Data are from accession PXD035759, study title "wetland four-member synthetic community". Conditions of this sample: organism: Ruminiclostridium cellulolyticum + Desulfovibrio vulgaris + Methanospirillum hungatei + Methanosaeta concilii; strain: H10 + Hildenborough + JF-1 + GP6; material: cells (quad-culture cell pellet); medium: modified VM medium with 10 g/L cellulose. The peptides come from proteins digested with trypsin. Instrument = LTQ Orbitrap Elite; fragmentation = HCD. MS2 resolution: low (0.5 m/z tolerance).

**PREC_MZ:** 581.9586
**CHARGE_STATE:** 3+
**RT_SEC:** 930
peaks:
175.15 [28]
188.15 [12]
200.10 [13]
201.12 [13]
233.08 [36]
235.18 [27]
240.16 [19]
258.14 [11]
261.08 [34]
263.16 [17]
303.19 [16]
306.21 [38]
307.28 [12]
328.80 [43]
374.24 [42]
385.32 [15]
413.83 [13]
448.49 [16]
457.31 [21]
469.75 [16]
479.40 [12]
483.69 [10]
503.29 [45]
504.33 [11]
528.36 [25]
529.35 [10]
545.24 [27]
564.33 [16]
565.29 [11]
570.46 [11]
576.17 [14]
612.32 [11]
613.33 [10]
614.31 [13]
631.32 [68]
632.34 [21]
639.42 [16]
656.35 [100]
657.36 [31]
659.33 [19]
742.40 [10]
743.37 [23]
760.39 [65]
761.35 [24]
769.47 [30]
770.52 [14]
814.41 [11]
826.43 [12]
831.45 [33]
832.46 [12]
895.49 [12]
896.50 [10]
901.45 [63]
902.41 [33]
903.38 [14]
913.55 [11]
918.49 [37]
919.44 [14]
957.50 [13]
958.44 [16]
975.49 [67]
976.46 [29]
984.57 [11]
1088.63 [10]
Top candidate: KQAEAQIGSAEQEAQR
Confidence: high
Competing matches: none close
Modified residues: none
Molecular formula: C70H118N24O28
Theoretical neutral mass: 1742.8547 Da
Precursor error: -0.4 ppm
Explained intensity: 67%
Bond coverage: 11 of 15
Neutral mass: 1742.854 Da
Peak labels: 175.15 y1 | 303.19 y2 | 374.24 y3 | 503.29 y4 | 631.32 y5 | 760.39 y6 | 831.45 y7 | 918.49 y8 | 975.49 y9 | 1088.63 y10 | 528.36 b5 | 656.35 b6 | 328.80 b6 2+ | 769.47 b7 | 385.32 b7 2+ | 826.43 b8 | 413.83 b8 2+ | 913.55 b9 | 984.57 b10 | 614.31 y5-NH3 | 742.40 y6-H2O | 743.37 y6-NH3 | 814.41 y7-NH3 | 957.50 y9-H2O | 958.44 y9-NH3 | 240.16 b2-NH3 | 895.49 b9-H2O | 612.32 b12-H2O 2+ | 457.31 b4 or b9 2+ | 576.17 p-H2O 3+ | 504.33 y4 isotope | 529.35 b5 isotope | 632.34 y5 isotope | 657.36 b6 isotope | 761.35 y6 isotope | 770.52 b7 isotope | 832.46 y7 isotope | 919.44 y8 isotope | 976.46 y9 isotope